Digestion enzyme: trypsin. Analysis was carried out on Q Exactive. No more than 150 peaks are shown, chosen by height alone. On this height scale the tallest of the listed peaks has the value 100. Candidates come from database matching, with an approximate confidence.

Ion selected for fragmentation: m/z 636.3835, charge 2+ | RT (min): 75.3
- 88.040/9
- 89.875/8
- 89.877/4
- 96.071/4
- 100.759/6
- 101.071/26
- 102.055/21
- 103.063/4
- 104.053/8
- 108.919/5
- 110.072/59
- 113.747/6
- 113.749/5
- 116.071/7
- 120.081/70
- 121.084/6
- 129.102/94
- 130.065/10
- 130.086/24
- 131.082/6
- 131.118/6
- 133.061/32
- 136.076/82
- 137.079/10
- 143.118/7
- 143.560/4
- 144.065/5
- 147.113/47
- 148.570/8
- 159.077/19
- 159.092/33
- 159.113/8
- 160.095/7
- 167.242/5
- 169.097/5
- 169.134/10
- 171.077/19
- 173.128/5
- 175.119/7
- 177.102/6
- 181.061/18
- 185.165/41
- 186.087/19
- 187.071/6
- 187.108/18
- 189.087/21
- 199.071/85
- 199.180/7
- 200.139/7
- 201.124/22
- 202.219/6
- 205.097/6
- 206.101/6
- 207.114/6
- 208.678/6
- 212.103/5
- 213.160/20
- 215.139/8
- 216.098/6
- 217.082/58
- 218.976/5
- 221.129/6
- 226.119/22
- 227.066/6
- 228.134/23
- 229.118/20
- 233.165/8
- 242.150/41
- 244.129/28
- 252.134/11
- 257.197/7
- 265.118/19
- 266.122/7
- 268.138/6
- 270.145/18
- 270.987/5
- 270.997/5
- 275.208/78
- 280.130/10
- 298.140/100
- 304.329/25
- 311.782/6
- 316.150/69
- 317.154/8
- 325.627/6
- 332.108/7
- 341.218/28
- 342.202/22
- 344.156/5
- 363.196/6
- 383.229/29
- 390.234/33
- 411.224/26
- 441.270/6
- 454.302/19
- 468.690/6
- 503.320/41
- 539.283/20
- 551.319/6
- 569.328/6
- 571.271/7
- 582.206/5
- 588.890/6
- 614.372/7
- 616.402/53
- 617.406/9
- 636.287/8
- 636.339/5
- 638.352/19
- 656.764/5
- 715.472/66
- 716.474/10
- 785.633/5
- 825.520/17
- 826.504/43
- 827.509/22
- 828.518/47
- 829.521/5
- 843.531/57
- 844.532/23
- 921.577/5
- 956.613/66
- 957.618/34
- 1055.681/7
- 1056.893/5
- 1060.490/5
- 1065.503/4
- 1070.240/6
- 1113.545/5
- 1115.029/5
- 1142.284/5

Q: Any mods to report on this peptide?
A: No, none.

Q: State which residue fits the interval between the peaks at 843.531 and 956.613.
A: That is a gap of 113.082, so it matches leucine or isoleucine (L/I) (residue mass 113.084).

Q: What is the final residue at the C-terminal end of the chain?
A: K, that is, lysine.

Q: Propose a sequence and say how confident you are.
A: ESVIQVLIDKK
Confidence: very strong, 99%
Next best: -

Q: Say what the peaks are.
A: 88.040 = immonium D | 101.071 = immonium Q | 102.055 = a1 | 129.102 = y1-H2O | 130.086 = y1-NH3 | 147.113 = y1 | 159.113 = internal-SV-CO | 169.097 = internal-SV-H2O | 185.165 = internal-VI-CO | 187.108 = internal-SV | 189.087 = a2 | 199.071 = b2-H2O | 200.139 = internal-QV-CO | 201.124 = internal-ID-CO | 213.160 = internal-VI | 217.082 = b2 | 228.134 = internal-QV | 229.118 = internal-ID | 242.150 = internal-IQ | 244.129 = internal-DK | 257.197 = y2-H2O | 275.208 = y2 | 298.140 = b3-H2O | 316.150 = b3 | 317.154 = b3 13C | 341.218 = internal-VIQ | 342.202 = internal-LID | 390.234 = y3 | 411.224 = b4-H2O | 441.270 = internal-VLID | 454.302 = internal-IQVL | 503.320 = y4 | 539.283 = b5-H2O | 616.402 = y5 | 617.406 = y5 13C | 638.352 = b6-H2O | 715.472 = y6 | 716.474 = y6 13C | 825.520 = y7-H2O | 826.504 = y7-NH3 | 827.509 = y7-NH3 13C | 843.531 = y7 | 844.532 = y7 13C | 956.613 = y8 | 957.618 = y8 13C | 1055.681 = y9

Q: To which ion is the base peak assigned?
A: You are looking at b3-H2O at m/z 298.140, which corresponds to the first 3 residues (ESV), charge 1+ after loss of water.

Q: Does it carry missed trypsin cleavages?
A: 1 missed, following K10.

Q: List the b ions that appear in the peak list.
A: b2 and b3.

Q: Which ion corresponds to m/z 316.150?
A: The ion at m/z 316.150 is b3, corresponding to the first 3 residues (ESV), charge 1+.